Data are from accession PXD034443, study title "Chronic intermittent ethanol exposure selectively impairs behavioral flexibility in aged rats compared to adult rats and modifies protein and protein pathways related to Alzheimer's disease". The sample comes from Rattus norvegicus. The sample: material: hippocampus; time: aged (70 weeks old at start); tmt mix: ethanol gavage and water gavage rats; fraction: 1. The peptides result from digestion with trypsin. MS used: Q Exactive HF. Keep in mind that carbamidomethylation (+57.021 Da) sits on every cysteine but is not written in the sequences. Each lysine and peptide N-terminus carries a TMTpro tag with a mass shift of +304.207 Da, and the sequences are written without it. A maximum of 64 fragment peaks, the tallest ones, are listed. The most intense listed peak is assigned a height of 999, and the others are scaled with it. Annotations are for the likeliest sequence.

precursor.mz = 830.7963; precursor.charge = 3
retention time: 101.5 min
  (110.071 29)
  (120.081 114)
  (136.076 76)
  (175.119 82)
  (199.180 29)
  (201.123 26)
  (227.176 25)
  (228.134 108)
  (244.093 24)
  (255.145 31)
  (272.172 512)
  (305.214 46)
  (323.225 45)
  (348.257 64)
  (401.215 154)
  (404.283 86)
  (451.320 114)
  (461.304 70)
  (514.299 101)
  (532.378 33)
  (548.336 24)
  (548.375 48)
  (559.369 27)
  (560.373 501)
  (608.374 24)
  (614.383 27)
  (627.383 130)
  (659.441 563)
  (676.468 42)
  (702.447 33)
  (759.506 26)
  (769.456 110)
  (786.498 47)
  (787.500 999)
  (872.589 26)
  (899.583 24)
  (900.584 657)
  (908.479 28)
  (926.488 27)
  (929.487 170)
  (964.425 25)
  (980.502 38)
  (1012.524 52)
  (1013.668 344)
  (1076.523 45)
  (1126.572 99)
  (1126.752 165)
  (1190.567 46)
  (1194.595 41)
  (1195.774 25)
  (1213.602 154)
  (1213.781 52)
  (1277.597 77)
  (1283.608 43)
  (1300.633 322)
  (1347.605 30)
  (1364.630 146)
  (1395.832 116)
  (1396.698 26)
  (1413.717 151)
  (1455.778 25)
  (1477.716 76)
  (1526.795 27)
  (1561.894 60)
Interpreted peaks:
175.119  y1 +R
272.172  y2 +P
401.215  y3 +E
514.299  y4 +L
627.383  y5 +L
769.456  y7 +AA
929.487  y8 +C
1076.523  y9 +M[+15.9949]
1190.567  y10 +N
1277.597  y11 +S
1364.630  y12 +S
1477.716  y13 +L
404.283  b1 +V
461.304  b2 +G
560.373  b3 +V
659.441  b4 +V
787.500  b5 +Q
900.584  b6 +L
1013.668  b7 +L
1126.752  b8 +L
1213.781  b9 +S
1561.894  b12 +SNM[+15.9949]
255.145  y2-NH3
1012.524  y9-CH4SO
1126.572  y10-CH4SO
1213.602  y11-CH4SO
1300.633  y12-CH4SO
1347.605  y12-NH3
1413.717  y13-CH4SO
1526.795  y14-CH4SO
1195.774  b9-H2O
532.378  a3
759.506  a5
872.589  a6
199.180  int(LL-CO)
201.123  int(LS)
227.176  int(LL)
228.134  int(VQ)
305.214  whole tag
Candidate: VGVVQLLLSSNM[+15.9949]CAALLEPR (0.99)
Mods: oxidation on M12
Calculated mass: 2489.3670 Da
Error: +0.0 ppm
Backbone bonds with an ion: 18 of 19
Protein's organism: Rattus norvegicus
Measured neutral mass: 2489.367 Da
Stretches of unproven order: none